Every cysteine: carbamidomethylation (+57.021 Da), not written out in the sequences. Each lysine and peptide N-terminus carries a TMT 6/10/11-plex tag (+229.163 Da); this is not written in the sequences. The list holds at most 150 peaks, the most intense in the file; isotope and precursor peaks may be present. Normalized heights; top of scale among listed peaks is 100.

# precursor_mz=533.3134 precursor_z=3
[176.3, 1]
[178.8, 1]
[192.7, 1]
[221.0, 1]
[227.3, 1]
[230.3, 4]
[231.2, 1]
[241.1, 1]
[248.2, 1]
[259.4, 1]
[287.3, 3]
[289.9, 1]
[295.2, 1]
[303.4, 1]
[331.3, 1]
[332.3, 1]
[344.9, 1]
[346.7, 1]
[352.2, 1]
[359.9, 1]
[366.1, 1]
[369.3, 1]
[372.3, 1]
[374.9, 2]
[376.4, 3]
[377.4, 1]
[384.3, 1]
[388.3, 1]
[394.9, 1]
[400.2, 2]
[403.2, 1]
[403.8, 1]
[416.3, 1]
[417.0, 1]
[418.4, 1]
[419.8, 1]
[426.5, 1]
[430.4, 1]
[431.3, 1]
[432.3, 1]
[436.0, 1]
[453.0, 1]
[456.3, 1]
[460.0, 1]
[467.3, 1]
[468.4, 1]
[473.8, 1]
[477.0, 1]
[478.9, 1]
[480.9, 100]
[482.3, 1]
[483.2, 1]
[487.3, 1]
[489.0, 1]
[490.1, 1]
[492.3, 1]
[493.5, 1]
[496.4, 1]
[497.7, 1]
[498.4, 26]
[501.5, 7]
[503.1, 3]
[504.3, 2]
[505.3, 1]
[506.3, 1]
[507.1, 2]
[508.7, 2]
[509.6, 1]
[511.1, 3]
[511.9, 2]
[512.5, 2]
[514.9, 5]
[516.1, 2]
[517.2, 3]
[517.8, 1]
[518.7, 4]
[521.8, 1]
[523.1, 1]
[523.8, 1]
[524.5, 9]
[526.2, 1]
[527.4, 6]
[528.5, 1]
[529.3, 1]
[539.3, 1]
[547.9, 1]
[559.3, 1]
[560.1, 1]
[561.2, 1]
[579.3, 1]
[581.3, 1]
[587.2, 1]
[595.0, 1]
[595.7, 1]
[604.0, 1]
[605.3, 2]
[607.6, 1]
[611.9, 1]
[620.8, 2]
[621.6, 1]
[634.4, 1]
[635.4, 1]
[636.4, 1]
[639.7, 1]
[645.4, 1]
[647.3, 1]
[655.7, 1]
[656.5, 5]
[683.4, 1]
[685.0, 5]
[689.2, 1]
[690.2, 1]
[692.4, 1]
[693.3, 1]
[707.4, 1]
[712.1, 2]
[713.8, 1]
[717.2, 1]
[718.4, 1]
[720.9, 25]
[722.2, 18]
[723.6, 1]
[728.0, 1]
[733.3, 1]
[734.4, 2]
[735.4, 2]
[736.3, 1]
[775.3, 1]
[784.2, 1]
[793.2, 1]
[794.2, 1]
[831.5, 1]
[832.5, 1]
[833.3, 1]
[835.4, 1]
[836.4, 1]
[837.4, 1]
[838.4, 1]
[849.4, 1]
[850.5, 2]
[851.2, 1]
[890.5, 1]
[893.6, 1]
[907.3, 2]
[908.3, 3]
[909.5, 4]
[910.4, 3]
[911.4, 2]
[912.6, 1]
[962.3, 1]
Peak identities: 376.4 y1 +K, 605.3 y3 +TQ, 850.5 y6 +GGM, 511.1 y7²⁺ +R(+14.02), 656.5 y10²⁺ +PPP, 287.3 b1 +G, 374.9 b5²⁺, 527.4 precursor-H2O³⁺, 377.4 y1 isotope
Proposed peptide: GPPPR(+14.02)GGMTQK
Estimated probability: 85%
Competing matches: anything else, 15%
Elemental formula: C64[13C]8H122N18[15N]2O18S; Protein's organism: Mus musculus; Observed mass: 1596.918 Da

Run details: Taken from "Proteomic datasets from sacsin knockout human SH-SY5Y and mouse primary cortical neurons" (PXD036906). organism=Mus musculus. The enzyme used for digestion was trypsin. Fragmented using CID. Low-resolution MS/MS; allow 0.5 m/z on fragment masses.